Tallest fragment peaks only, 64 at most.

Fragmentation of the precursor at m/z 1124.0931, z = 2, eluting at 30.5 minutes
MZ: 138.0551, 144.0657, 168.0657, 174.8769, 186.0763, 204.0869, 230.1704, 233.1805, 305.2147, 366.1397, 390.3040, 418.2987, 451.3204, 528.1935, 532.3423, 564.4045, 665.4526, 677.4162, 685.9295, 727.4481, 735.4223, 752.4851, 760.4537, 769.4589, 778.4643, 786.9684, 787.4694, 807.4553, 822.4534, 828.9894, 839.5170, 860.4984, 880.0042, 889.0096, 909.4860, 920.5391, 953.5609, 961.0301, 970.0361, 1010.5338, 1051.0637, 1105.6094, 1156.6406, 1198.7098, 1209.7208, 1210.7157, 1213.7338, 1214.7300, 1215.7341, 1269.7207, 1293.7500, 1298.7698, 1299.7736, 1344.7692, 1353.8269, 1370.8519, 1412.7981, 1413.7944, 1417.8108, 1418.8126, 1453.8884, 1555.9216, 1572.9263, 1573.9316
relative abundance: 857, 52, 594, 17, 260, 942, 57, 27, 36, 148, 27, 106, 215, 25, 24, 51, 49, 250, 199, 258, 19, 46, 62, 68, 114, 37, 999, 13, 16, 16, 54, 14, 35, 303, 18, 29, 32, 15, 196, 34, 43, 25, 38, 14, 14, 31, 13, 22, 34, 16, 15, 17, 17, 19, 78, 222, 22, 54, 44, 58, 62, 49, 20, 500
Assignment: (tmtpro)-LNSSTIK(tmtpro) carrying about 876 Da of N-glycan of unsettled composition (very likely, 90%)
Observed mass: 2246.172 Da
Assigned peaks:
m/z 138.0551: HexNAc fragment
m/z 144.0657: HexNAc fragment
m/z 168.0657: HexNAc-2H2O
m/z 186.0763: HexNAc-H2O
m/z 204.0869: HexNAc
m/z 305.2147: cleaved tag
m/z 366.1397: HexHexNAc
m/z 390.3040: a1
m/z 418.2987: b1
m/z 451.3204: y1
m/z 528.1935: Hex2HexNAc
m/z 532.3423: b2
m/z 564.4045: y2
m/z 665.4526: y3
m/z 685.9295: Y0^2
m/z 752.4851: y4
m/z 787.4694: Y1^2
m/z 807.4553: b5
m/z 839.5170: y5
m/z 860.4984: Y1+Fuc^2
m/z 889.0096: Y2^2
m/z 920.5391: b6
m/z 953.5609: y6
m/z 970.0361: Y3^2
m/z 1051.0637: Y4^2
m/z 1370.8519: Y0
m/z 1573.9316: Y1

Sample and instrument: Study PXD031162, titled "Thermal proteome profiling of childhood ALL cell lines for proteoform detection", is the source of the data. The sample was obtained from Homo sapiens. The sample: material: cells; health: childhood B cell precursor acute lymphoblastic leukemia; extract: soluble protein after heat treatment; fraction: 56. The digesting enzyme was trypsin. MS instrument: Q Exactive HF | fragmentation: HCD.